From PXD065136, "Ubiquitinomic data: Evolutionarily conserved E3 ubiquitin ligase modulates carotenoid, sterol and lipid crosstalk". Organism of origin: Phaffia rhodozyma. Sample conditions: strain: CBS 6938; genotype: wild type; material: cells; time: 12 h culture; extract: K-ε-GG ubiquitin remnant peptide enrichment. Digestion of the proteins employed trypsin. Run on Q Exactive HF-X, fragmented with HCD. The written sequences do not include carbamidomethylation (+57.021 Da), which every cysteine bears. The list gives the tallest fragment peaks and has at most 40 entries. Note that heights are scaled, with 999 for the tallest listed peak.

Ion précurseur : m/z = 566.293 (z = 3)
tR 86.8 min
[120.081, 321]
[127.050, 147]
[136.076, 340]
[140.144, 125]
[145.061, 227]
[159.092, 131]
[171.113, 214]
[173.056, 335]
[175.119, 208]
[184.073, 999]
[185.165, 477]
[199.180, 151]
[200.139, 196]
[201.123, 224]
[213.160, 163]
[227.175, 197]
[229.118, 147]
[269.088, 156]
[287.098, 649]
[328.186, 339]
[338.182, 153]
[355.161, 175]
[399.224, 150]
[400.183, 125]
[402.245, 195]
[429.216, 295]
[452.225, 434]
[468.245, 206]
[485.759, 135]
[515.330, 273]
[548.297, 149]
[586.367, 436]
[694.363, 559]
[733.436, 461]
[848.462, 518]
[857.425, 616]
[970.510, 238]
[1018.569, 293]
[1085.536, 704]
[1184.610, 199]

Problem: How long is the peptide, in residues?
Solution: It has 13 residues.

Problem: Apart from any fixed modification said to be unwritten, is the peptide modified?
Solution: Yes; a diglycine remnant of ubiquitin on K10.

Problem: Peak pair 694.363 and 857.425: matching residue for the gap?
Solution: The residue matching the gap of 163.062 is tyrosine (Y), residue mass 163.063.

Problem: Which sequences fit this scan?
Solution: DGNILVDLYK(+114.04)NYR
Reliability: confident
Competing matches: none in contention

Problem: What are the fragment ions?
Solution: [(136.076, "imm. Y"), (145.061, "a2"), (173.056, "b2"), (175.119, "y1"), (185.165, "internal-LV-CO"), (199.180, "internal-IL-CO"), (201.123, "internal-DL-CO"), (213.160, "internal-LV"), (227.175, "internal-IL"), (229.118, "internal-DL"), (269.088, "b3-H2O"), (287.098, "b3"), (328.186, "internal-LVD"), (338.182, "y2"), (400.183, "b4"), (429.216, "y5(2+)"), (452.225, "y3"), (485.759, "y6(2+)"), (694.363, "y4"), (857.425, "y5"), (970.510, "y6"), (1085.536, "y7"), (1184.610, "y8")]

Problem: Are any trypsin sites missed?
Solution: No, none.

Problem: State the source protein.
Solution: Delta 12 fatty acid desaturase (A0A0F7STI1), residues 388 to 400.

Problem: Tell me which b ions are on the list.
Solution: b2, b3 and b4.